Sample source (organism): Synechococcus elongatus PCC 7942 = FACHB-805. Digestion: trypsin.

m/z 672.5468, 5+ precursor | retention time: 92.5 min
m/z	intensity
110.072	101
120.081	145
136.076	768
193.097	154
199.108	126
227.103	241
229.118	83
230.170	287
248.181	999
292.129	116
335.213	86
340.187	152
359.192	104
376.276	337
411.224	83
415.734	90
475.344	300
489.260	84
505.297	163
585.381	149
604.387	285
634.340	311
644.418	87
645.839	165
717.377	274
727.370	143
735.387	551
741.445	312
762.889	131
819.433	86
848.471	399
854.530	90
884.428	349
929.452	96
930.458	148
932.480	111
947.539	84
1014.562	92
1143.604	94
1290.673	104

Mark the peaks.
| m/z | ion |
|---|---|
| 376.276 | y1 +K(+229.16) |
| 475.344 | y2 +V |
| 604.387 | y3 +E |
| 741.445 | y4 +H |
| 854.530 | y5 +L |
| 1014.562 | y6 +C(+57.02) |
| 1143.604 | y7 +E |
| 1290.673 | y8 +F |
| 645.839 | y8^2+ |
| 727.370 | y9^2+ +Y |
| 762.889 | y10^2+ +A |
| 819.433 | y11^2+ +L |
| 932.480 | y13^2+ +PE |
| 505.297 | b3 +(+229.16)-AGF |
| 634.340 | b4 +E |
| 735.387 | b5 +T |
| 848.471 | b6 +L |
| 947.539 | b7 +V |
| 717.377 | b5-H2O |
| 199.108 | int(PE-CO) |
| 227.103 | int(PE) |
| 229.118 | int(VE) |
| 292.129 | int(YQ) |
| 340.187 | int(PEL) |
| 411.224 | int(PELA) |
| 110.072 | immonium H |
| 120.081 | immonium F |
| 136.076 | immonium Y |
| 230.170 | tag ion |

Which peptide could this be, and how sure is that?
(+229.16)-AGFETLVEAGYQPELAYFEC(+57.02)LHEVK(+229.16) [99%]